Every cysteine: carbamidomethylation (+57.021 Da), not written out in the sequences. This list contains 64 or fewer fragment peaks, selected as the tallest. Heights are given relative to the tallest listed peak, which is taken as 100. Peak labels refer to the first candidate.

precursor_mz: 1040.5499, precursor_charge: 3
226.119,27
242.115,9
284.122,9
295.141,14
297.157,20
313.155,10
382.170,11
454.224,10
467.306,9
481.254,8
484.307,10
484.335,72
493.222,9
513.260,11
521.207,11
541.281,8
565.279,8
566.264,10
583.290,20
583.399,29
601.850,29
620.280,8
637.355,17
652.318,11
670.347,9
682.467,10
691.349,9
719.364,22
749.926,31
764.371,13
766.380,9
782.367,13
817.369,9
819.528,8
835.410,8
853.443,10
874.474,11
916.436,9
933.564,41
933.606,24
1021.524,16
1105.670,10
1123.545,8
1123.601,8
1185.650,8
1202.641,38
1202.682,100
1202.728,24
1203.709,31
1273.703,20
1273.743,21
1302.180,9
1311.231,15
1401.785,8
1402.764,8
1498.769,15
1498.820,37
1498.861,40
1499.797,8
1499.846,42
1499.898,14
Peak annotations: {"226.119": "int APG", "242.115": "int SGP", "295.141": "int SPQ-H2O", "297.157": "b4-H2O", "313.155": "int SPQ", "467.306": "y4-NH3", "484.335": "y4", "566.264": "int PQAPGD", "583.290": "int PQSAQA", "583.399": "y5", "601.850": "y11^2+", "620.280": "int PGDNHV", "637.355": "y12^2+", "682.467": "y6", "749.926": "y14^2+", "764.371": "b9-H2O", "782.367": "b9", "819.528": "y7", "933.564": "y8", "1185.650": "y11-NH3", "1202.682": "y11", "1273.703": "y12", "1302.180": "y26-H2O^2+", "1401.785": "y13", "1498.820": "y14"}
First choice: VASGPSPGEGISPQSAQAPQAPGDNHVVPVLR [strong, 90%]
Modifications: none | Explained intensity: 52% | Bond coverage: 10 of 31 | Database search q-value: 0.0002 | From protein: Major vault protein (MVP, Q14764) | Species: Homo sapiens

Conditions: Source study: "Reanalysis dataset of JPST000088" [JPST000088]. The sample was sourced from Homo sapiens. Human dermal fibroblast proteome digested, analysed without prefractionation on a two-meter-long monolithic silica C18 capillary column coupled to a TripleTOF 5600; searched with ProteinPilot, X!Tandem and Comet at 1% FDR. Digestion enzyme: trypsin. Instrument used: TripleTOF 5600.